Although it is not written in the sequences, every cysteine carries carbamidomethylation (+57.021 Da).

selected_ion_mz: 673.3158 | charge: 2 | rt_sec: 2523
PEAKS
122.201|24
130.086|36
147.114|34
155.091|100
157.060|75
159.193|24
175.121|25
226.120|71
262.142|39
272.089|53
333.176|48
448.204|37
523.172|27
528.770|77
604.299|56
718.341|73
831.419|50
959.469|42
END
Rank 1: SSDPGALNGVDADK
Confidence: 99%
Modifications: none | Monoisotopic mass: 1344.6157 Da | Precursor error: +1.0 ppm | Backbone bonds with an ion: 9 of 13 | Protein: Aminopeptidase PepS (pepS, A0A0H2ZQA9) | Residues: 105-118 | Precursor neutral mass: 1344.617 Da
Assigned peaks: 528.770 y11^2, 157.060 b2-H2O, 718.341 y7, 226.120 internal PGA, 604.299 y6, 272.089 b3-H2O, 831.419 y8, 333.176 y3, 959.469 y10, 262.142 y2, 448.204 y4, 130.086 y1-NH3, 147.114 y1

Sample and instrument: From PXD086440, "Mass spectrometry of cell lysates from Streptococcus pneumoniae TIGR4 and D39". Species listed for the study: Streptococcus pneumoniae TIGR4 and Streptococcus pneumoniae D39. Filtered lysates separated on Superdex 75 SEC; fractions 4-5 concentrated (10 kDa cutoff), run on 12% SDS-PAGE, Coomassie-stained bands excised and trypsin-digested; LC-MS/MS on Q Exactive HF. Sample details: strain: TIGR4; genotype: wild type; material: cell lysate; extract: size-exclusion fractions 4-5, >10 kDa, SDS-PAGE band. Proteolysis was carried out with trypsin. Recorded on Q Exactive HF.